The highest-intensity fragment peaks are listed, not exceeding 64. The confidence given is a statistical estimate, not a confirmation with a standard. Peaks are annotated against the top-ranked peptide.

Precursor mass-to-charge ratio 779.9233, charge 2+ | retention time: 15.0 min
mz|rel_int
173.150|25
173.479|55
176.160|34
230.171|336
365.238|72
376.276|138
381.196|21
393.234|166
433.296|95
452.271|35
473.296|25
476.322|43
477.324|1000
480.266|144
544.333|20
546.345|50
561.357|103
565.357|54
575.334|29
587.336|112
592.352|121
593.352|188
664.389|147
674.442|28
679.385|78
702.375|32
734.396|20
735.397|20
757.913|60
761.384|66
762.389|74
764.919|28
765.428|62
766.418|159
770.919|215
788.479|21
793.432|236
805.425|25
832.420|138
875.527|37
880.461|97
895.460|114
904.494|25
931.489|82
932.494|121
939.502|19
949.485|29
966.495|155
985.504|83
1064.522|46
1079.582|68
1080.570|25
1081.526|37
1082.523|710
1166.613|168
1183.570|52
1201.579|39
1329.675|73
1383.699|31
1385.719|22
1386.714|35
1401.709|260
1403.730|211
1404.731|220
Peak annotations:
mz,ion
376.276,y1 +K(tmt)
477.324,y2 +T
592.352,y3 +N(deam)
679.385,y4 +S
766.418,y5 +S
895.460,y6 +E
966.495,y7 +A
1079.582,y8 +L
1166.613,y9 +S
393.234,b1 +(tmt)-Y
480.266,b2 +S
593.352,b3 +L
664.389,b4 +A
793.432,b5 +E
880.461,b6 +S
1082.523,b8 +SN(deam)
1183.570,b9 +T
949.485,b7-H2O
365.238,a1
452.271,a2
565.357,a3
770.919,p-H2O²⁺
230.171,cleaved tag
Candidates:
1) (tmt)-YSLAESSN(deam)TK(tmt) (99%)
Calculated mass: 1557.8292 Da | Mass error: +1.8 ppm | Backbone bonds with an ion: 9 of 9 | From protein: Pherophorin domain-containing protein (CHLRE_10g451752v5, A0A2K3DB82) | Position in protein: 185-194 | Neutral mass: 1557.832 Da

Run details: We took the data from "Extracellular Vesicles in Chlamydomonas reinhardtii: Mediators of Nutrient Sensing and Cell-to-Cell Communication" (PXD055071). Sampled organism(s): Chlamydomonas reinhardtii. Conditions of this sample: material: extracellular vesicles from culture medium. The proteins underwent trypsin digestion. Instrument and fragmentation method: Orbitrap Fusion, HCD.